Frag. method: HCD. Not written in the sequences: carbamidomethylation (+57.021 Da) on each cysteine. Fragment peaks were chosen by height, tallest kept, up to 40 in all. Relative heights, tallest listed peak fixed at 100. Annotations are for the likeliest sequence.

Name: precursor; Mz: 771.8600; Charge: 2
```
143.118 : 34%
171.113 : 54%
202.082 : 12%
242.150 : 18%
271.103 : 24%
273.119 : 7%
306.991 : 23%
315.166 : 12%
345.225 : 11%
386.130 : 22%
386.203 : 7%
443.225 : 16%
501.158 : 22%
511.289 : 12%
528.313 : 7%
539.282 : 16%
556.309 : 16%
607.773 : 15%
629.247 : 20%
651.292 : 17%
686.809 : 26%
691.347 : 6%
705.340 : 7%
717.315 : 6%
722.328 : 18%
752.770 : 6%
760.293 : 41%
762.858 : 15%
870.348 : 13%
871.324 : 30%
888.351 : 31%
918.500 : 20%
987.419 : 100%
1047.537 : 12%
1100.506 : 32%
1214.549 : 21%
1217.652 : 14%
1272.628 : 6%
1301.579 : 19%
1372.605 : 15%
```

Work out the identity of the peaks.
y2 +HD at 271.103, y3 +D at 386.130, y4 +D at 501.158, y5 +K at 629.247, y6 +M at 760.293, y7 +Q at 888.351, y8 +V at 987.419, y9 +I at 1100.506, y10 +N at 1214.549, y10++ at 607.773, y11 +S at 1301.579, y11++ at 651.292, y12 +A at 1372.605, y12++ at 686.809, y13++ +A at 722.328, b2 +VA at 171.113, b3 +A at 242.150, b5 +SN at 443.225, b6 +I at 556.309, b12 at 1272.628, b13++ +H at 705.340, y7-H2O at 870.348, y7-NH3 at 871.324, b6-NH3 at 539.282, a2 at 143.118, a6 at 528.313, precursor-H2O++ at 762.858, SN internal at 202.082, ASN internal at 273.119, SNI internal at 315.166, ASNI internal at 386.203

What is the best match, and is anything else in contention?
- VAASNIVQMKDDHD: 90%

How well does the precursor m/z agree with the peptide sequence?
Calculation gives m/z 771.8645, hence an error of -5.8 ppm.

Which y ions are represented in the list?
y2, y3, y4, y5, y6, y7, y8, y9, y10, y11, y12 and y13.

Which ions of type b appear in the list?
b2, b3, b5, b6, b12 and b13.

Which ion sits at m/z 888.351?
The ion observed at m/z 888.351 is y7. It represents the last 7 residues (QMKDDHD), charge 1+.